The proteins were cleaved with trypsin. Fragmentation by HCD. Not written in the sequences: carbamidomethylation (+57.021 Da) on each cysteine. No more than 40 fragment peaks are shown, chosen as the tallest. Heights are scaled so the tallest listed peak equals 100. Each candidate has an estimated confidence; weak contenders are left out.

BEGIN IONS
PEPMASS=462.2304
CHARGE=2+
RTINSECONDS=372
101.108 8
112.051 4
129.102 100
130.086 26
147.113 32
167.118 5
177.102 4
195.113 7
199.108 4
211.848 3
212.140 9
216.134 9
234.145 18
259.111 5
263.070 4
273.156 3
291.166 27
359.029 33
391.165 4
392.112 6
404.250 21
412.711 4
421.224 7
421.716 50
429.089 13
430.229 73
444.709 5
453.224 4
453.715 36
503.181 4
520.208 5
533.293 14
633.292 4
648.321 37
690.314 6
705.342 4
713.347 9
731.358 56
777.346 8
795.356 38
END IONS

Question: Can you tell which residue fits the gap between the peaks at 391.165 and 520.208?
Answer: They sit 129.043 apart, and that matches glutamate (E) (residue mass 129.043).

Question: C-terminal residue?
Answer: That is lysine (K).

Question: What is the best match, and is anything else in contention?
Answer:
* KM[+15.9949]DELGSK: very high

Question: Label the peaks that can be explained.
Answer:
| m/z | ion |
|---|---|
| 147.113 | y1+ +K |
| 234.145 | y2+ +S |
| 291.166 | y3+ +G |
| 404.250 | y4+ +L |
| 533.293 | y5+ +E |
| 648.321 | y6+ +D |
| 795.356 | y7+ +M[+15.9949] |
| 391.165 | b3+ +KM[+15.9949]D |
| 520.208 | b4+ +E |
| 633.292 | b5+ +L |
| 690.314 | b6+ +G |
| 777.346 | b7+ +S |
| 129.102 | y1-H2O+ |
| 130.086 | y1-NH3+ |
| 216.134 | y2-H2O+ |
| 273.156 | y3-H2O+ |
| 731.358 | y7-CH4SO+ |
| 212.140 | b2-CH4SO+ |
| 259.111 | b2-NH3+ |
| 503.181 | b4-NH3+ |
| 713.347 | b7-CH4SO+ |
| 101.108 | a1+ |
| 430.229 | prec-CH4SO++ |
| 453.224 | prec-H2O++ |
| 453.715 | prec-NH3++ |
| 263.070 | int. M[+15.9949]D |
| 392.112 | int. M[+15.9949]DE |